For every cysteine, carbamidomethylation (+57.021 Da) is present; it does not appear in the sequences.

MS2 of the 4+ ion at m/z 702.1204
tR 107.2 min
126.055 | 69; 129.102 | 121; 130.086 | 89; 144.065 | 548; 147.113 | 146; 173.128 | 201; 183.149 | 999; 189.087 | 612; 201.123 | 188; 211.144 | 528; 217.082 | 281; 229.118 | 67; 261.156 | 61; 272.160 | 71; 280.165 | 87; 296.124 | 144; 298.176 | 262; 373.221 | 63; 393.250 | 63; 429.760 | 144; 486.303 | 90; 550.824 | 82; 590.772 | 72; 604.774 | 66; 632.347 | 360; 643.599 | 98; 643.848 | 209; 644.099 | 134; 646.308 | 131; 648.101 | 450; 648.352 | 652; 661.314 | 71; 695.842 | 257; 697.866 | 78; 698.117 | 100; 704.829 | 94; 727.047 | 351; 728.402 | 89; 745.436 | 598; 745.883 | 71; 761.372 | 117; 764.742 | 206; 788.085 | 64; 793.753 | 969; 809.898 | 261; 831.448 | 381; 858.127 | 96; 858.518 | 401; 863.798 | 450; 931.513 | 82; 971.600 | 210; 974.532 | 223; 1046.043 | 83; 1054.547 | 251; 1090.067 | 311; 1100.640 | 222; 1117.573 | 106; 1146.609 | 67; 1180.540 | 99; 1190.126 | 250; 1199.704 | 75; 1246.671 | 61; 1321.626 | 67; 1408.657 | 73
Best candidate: DTPLSLACSGGRYEVVELILSRGANK - 99%
Modifications: only the fixed ones | Calculated mass: 2804.4491 Da | Precursor error: +1.2 ppm | Matched intensity: 80% | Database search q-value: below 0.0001 | Source protein: Ankyrin repeat domain-containing protein 17 isoform X1 (LOC113496677, A0A7E5VUF2) | Precursor neutral mass: 2804.452 Da
Ion assignments:
129.102 → y1-H2O
130.086 → y1-NH3
147.113 → y1
173.128 → int(LS-CO)
183.149 → int(PL-CO)
189.087 → a2
201.123 → int(LS)
211.144 → int(PL)
217.082 → b2
229.118 → int(EV)
261.156 → y2
272.160 → int(SLA)
280.165 → int(PLS-H2O)
296.124 → b3-H2O
298.176 → int(PLS)
373.221 → y7++
429.760 → y8++
486.303 → y9++
550.824 → y10++
632.347 → y6
648.101 → y24++++
648.352 → y24++++ iso1
697.866 → precursor-NH3++++
698.117 → precursor-NH3++++ iso1
727.047 → y20+++
728.402 → y7-NH3
745.436 → y7
764.742 → y21+++
793.753 → y22+++
831.448 → y23+++
858.518 → y8
863.798 → y24+++
971.600 → y9
974.532 → y18++
1046.043 → y19-NH3++
1054.547 → y19++
1090.067 → y20++
1100.640 → y10
1146.609 → y21++
1190.126 → y22++
1199.704 → y11
1246.671 → y23++

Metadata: Sample species: Trichoplusia ni. Sample conditions: strain: High Five cells; material: purified recombinant human UBR4/KCMF1/CALM1 complex with copurified insect proteins; extract: HisTrap affinity and size-exclusion purification. Peptides were generated by digestion with trypsin. How were the spectra acquired? On Orbitrap Exploris 480, using HCD.